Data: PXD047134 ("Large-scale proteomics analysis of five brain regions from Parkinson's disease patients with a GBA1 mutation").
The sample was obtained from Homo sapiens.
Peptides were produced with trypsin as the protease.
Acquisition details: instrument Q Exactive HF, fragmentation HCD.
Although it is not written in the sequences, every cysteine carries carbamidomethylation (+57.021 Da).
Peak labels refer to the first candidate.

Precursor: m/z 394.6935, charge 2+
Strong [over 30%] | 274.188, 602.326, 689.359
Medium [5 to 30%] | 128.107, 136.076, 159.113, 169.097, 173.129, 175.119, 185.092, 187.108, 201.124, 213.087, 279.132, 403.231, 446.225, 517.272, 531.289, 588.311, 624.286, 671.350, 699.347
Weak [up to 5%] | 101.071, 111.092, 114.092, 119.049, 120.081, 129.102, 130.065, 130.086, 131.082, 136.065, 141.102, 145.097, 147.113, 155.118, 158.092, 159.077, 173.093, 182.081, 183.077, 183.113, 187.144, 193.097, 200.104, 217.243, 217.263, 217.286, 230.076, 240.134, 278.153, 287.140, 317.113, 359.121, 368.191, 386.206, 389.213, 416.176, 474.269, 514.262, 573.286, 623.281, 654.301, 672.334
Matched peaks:
147.113	y1
446.225	y4
230.076	b3
129.102	y1-H2O
130.086	y1-NH3
Putative peptide: GGDLPSDK
Certainty: 90%
Elemental formula: C32H53N9O14 | Calculated mass: 787.3712 Da | Bond coverage: 3 of 7 | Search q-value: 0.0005 | Source protein: Neurofascin (NFASC, O94856) | Protein positions: 284-291 | Residues whose order the peaks leave open: G1-D3, P5-D7